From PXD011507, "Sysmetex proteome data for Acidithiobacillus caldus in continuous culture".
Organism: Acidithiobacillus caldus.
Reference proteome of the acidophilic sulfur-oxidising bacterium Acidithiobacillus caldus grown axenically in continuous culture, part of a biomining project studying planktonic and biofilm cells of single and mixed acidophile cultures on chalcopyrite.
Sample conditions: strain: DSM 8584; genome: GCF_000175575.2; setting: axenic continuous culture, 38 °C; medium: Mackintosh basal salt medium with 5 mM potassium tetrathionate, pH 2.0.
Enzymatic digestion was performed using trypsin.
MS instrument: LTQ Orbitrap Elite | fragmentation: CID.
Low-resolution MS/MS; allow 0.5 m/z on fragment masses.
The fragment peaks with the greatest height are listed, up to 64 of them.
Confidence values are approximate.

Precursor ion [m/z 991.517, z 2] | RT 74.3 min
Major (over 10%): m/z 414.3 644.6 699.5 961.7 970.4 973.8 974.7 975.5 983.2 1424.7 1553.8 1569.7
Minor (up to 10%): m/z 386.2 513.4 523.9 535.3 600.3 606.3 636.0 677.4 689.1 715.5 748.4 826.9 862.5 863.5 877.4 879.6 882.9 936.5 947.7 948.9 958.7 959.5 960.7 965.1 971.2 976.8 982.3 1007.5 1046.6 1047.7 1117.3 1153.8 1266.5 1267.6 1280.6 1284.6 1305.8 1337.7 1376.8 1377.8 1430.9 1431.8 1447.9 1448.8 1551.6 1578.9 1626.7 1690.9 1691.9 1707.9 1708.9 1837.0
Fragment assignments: 535.3: y4, 606.3: y5, 677.4: y6, 748.4: y7, 936.5: y9, 1007.5: y10, 715.5: b6, 862.5: b7, 1046.6: b9, 1305.8: b12, 1376.8: b13, 1447.9: b14, 1578.9: b15, 1707.9: b16, 386.2: y3-H2O, 958.7: b8-NH3, 644.6: b12-H2O++, 1430.9: b14-NH3, 1690.9: b16-NH3, 947.7: a8, 863.5: b7 isotope, 1047.7: b9 isotope, 1377.8: b13 isotope, 1431.8: b14-NH3 isotope, 1448.8: b14 isotope, 1691.9: b16-NH3 isotope, 1708.9: b16 isotope
Match: (carb)-RLPSAFFLASTAAAMEQK
How sure: 0.65
Lower-ranked matches: n/a
Observed mass: 1981.019 Da